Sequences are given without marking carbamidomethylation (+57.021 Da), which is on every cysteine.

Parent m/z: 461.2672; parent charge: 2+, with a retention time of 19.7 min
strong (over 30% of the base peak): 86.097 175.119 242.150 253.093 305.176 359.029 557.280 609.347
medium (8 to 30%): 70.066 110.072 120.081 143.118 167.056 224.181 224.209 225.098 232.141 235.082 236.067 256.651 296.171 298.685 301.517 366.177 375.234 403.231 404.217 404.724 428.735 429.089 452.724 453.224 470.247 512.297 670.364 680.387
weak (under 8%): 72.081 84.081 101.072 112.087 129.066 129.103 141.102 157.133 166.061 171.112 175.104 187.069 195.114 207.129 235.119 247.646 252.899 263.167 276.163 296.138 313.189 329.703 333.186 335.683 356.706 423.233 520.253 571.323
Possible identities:
  AGIAPHTVR: 99%
Modifications: none
Calculated monoisotopic mass: 920.5192 Da
Error: +0.7 ppm
Explained intensity: 47%
Bond coverage: 6 of 8
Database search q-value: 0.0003
Order taken from the database: A1-G2, T7-V8
Annotation:
- 175.12: y1
- 375.23: y3
- 512.30: y4
- 256.65: y4(2+)
- 609.35: y5
- 305.18: y5(2+)
- 680.39: y6
- 129.07: b2
- 242.15: b3
- 313.19: b4
- 247.65: y4-H2O(2+)
- 296.17: y5-H2O(2+)
- 101.07: a2
- 143.12: internal-GI-CO
- 171.11: internal-GI
- 235.12: internal-PH
- 70.07: imm(P)
- 72.08: imm(V)
- 86.10: imm(L/I)
- 110.07: imm(H)
- 112.09: imm(R-NH3)

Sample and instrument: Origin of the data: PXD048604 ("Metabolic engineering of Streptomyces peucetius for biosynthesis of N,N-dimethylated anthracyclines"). Sample species: Streptomyces peucetius subsp. caesius. Digestion protease: trypsin. MS instrument: Q Exactive HF | fragmentation: HCD.